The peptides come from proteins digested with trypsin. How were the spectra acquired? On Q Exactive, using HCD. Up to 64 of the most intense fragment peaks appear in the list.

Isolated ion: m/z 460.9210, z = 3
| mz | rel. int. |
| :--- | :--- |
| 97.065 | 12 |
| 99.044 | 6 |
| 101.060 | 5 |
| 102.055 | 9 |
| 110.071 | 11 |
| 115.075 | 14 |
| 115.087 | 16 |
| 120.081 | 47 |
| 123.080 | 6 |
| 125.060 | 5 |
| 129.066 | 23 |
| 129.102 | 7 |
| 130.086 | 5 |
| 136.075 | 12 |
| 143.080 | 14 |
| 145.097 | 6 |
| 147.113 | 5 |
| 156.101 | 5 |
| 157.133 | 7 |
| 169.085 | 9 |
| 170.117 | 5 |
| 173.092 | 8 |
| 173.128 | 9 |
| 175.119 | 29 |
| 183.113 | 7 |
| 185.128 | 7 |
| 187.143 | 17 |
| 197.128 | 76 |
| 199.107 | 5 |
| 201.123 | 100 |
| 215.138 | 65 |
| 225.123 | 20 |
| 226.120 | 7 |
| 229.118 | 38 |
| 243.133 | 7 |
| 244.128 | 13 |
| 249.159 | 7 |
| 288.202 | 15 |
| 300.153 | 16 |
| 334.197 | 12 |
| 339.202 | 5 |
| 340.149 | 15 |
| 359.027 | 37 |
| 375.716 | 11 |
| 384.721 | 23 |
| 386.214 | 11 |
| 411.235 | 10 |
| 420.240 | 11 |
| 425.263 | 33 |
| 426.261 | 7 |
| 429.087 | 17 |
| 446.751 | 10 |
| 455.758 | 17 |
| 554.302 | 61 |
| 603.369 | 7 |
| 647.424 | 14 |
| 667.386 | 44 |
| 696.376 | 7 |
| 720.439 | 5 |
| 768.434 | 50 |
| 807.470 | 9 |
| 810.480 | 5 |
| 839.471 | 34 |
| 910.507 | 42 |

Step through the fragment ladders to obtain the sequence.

The 3+ precursor ion, m/z 460.9210, has neutral mass 1379.741 Da.

The y ions, taken from the C-terminus, build up from water plus a proton (19.018):
y1 175.119: +156.101 = R
y2 288.202: +113.083 = L/I
y3 425.263: +137.061 = H
y4 554.302: +129.039 = E
y5 667.386: +113.084 = L/I
y6 768.434: +101.048 = T
y7 839.471: +71.037 = A
y8 910.507: +71.036 = A
Intact peptide (MH+) less the final y ion: 470.24 = residues left unassigned

That gives [470.24 Da]AATLEHLR; these steps do not settle the rest. Read L as L or I.

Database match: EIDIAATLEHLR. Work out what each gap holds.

EIDI accounts for the 470.24 gap (calc. 470.238).
The peptide's calculated mass is 1379.741 Da.

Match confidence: 99%
Fragment ions:
175.119  y1
288.202  y2
425.263  y3
554.302  y4
667.386  y5
334.197  y5++
768.434  y6
384.721  y6++
839.471  y7
420.240  y7++
910.507  y8
455.758  y8++
243.133  b2
375.716  y6-H2O++
411.235  y7-H2O++
446.751  y8-H2O++
225.123  b2-H2O
340.149  b3-H2O
102.055  a1
215.138  a2
115.087  internal-AA-CO
143.080  internal-AA
145.097  internal-AT-CO
157.133  internal-IA-CO
173.092  internal-AT
185.128  internal-IA
201.123  internal-ID-CO
226.120  internal-AAT-H2O
229.118  internal-ID
244.128  internal-AAT
300.153  internal-DIA
110.071  imm(H)